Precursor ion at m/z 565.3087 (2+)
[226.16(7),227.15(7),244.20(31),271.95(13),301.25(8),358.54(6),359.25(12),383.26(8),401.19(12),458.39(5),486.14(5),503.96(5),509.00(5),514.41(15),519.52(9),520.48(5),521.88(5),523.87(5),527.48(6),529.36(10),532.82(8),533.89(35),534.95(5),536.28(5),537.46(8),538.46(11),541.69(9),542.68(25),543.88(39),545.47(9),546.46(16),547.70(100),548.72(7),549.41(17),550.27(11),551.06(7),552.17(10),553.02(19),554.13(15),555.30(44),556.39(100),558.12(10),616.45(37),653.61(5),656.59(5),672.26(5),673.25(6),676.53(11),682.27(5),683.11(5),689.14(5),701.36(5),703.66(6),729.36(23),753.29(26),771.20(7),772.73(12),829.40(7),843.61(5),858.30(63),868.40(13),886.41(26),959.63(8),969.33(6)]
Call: (+57.02)-LTELGTVDPK
Estimated probability: 0.65
Could also be: none
Peak annotations:
[226.16(7) [y2-H2O],227.15(7) [y2-NH3],244.20(31) [y2 or a2],271.95(13) [b2],301.25(8) [unassigned],358.54(6) [unassigned],359.25(12) [y3],383.26(8) [b3-H2O],401.19(12) [b3],458.39(5) [y4],486.14(5) [a4],503.96(5) [unassigned],509.00(5) [unassigned],514.41(15) [b4],519.52(9) [unassigned],520.48(5) [unassigned],521.88(5) [unassigned],523.87(5) [unassigned],527.48(6) [unassigned],529.36(10) [unassigned],532.82(8) [unassigned],533.89(35) [unassigned],534.95(5) [unassigned],536.28(5) [unassigned],537.46(8) [unassigned],538.46(11) [unassigned],541.69(9) [unassigned],542.68(25) [unassigned],543.88(39) [unassigned],545.47(9) [unassigned],546.46(16) [unassigned],547.70(100) [unassigned],548.72(7) [unassigned],549.41(17) [unassigned],550.27(11) [unassigned],551.06(7) [unassigned],552.17(10) [unassigned],553.02(19) [unassigned],554.13(15) [unassigned],555.30(44) [unassigned],556.39(100) [prec-H2O++],558.12(10) [unassigned],616.45(37) [y6],653.61(5) [unassigned],656.59(5) [unassigned],672.26(5) [b6],673.25(6) [unassigned],676.53(11) [unassigned],682.27(5) [unassigned],683.11(5) [unassigned],689.14(5) [unassigned],701.36(5) [unassigned],703.66(6) [unassigned],729.36(23) [y7],753.29(26) [b7-H2O],771.20(7) [unassigned],772.73(12) [unassigned],829.40(7) [unassigned],843.61(5) [unassigned],858.30(63) [y8],868.40(13) [b8-H2O],886.41(26) [b8],959.63(8) [y9],969.33(6) [unassigned]]

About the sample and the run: This sample is of Mus musculus origin. Experimental condition: run type: fraction series; material: bone marrow-derived macrophage conditioned medium; medium: serum-free medium; time: 24 hours culture; extract: SDS-PAGE gel slices, in-gel trypsin digest. Digestion was done with trypsin. Acquisition instrument: LTQ Orbitrap. MS2 resolution: low (0.5 m/z tolerance).